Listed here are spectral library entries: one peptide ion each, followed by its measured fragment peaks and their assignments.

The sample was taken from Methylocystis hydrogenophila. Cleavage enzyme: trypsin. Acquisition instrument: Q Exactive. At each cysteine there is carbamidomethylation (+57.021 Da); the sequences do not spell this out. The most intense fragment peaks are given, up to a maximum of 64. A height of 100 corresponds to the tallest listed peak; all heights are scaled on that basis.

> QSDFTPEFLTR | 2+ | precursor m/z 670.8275
mz:762.41 int:100 assignment:y6
mz:120.08 int:52 assignment:imm(F)
mz:661.82 int:45 assignment:precursor-H2O^2+
mz:863.46 int:24 assignment:y7
mz:1125.56 int:19 assignment:y9
mz:536.32 int:14 assignment:y4
mz:1010.53 int:13 assignment:y8
mz:381.71 int:13 assignment:y6^2+
mz:175.12 int:12 assignment:y1
mz:313.11 int:12 assignment:b3-H2O
mz:562.22 int:11 assignment:b5-NH3
mz:433.17 int:10
mz:198.09 int:9 assignment:b2-H2O
mz:157.13 int:8
mz:101.07 int:8 assignment:a1
mz:653.31 int:8
mz:1212.59 int:8 assignment:y10
mz:188.10 int:8 assignment:a2
mz:171.08 int:7
mz:216.10 int:7 assignment:b2
mz:389.25 int:6 assignment:y3
mz:170.09 int:6
mz:314.10 int:6 assignment:b3-NH3
mz:331.12 int:6 assignment:b3
mz:544.21 int:6
mz:652.82 int:6
mz:543.22 int:5
mz:665.36 int:5 assignment:y5
mz:460.18 int:5 assignment:b4-H2O
mz:110.07 int:5
mz:984.51 int:5
mz:185.13 int:5
mz:199.07 int:5 assignment:b2-NH3
mz:461.16 int:5 assignment:b4-NH3
mz:187.14 int:4 assignment:LT-CO internal
mz:276.17 int:4 assignment:y2
mz:819.44 int:4
mz:249.12 int:4 assignment:FT internal
mz:136.08 int:4
mz:235.11 int:4
mz:227.10 int:3 assignment:PE internal
mz:432.19 int:3
mz:296.09 int:3
mz:364.15 int:3 assignment:DFT internal
mz:745.39 int:3 assignment:y6-NH3
mz:221.13 int:3 assignment:FT-CO internal
mz:231.11 int:3 assignment:FT-H2O internal
mz:129.10 int:3
mz:913.47 int:3
mz:242.15 int:3
mz:143.12 int:3
mz:503.29 int:3
mz:159.09 int:3
mz:126.06 int:3
mz:561.23 int:3 assignment:b5-H2O
mz:1055.54 int:3
mz:346.14 int:2 assignment:DFT-H2O internal
mz:374.17 int:2 assignment:PEF internal
mz:186.09 int:2
mz:181.06 int:2
mz:285.16 int:2
mz:415.16 int:2
mz:215.14 int:2 assignment:LT internal
mz:516.21 int:2
P(correct): 0.99

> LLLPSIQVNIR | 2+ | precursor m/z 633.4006
mz:183.15 int:100
mz:211.14 int:86
mz:926.54 int:79 assignment:y8
mz:227.18 int:61 assignment:b2
mz:463.77 int:50 assignment:y8^2+
mz:199.18 int:39 assignment:a2
mz:840.46 int:36
mz:120.08 int:31
mz:215.14 int:31
mz:1054.60 int:31
mz:243.13 int:29
mz:244.17 int:22
mz:941.51 int:20
mz:829.49 int:20 assignment:y7
mz:614.39 int:19
mz:324.23 int:18 assignment:LLP internal
mz:1022.56 int:14
mz:282.18 int:14
mz:413.18 int:12
mz:629.37 int:12 assignment:y5
mz:597.30 int:11
mz:983.57 int:11
mz:728.43 int:10
mz:1039.62 int:10 assignment:y9
mz:1167.68 int:9
mz:742.46 int:9 assignment:y6
mz:526.26 int:9
mz:520.32 int:9 assignment:y9^2+
mz:875.49 int:8
mz:185.09 int:8
mz:129.10 int:8
mz:175.12 int:7 assignment:y1
mz:157.13 int:7
mz:698.35 int:7
mz:147.11 int:7
mz:425.28 int:7
mz:315.20 int:6
mz:496.28 int:6
mz:267.15 int:6
mz:228.13 int:6
mz:501.31 int:6 assignment:y4
mz:200.14 int:6
mz:185.13 int:5
mz:407.27 int:5
mz:404.25 int:5
mz:428.29 int:5
mz:102.06 int:5
mz:284.14 int:5
mz:390.20 int:4
mz:605.33 int:4
mz:569.31 int:4
mz:136.08 int:4
mz:420.74 int:4
mz:340.26 int:4 assignment:b3
mz:110.07 int:4
mz:701.43 int:4
mz:226.15 int:4
mz:130.09 int:4
mz:793.42 int:4
mz:357.18 int:4
mz:1151.60 int:4
mz:492.29 int:4
mz:811.45 int:4
mz:402.24 int:4 assignment:y3
P(correct): 0.99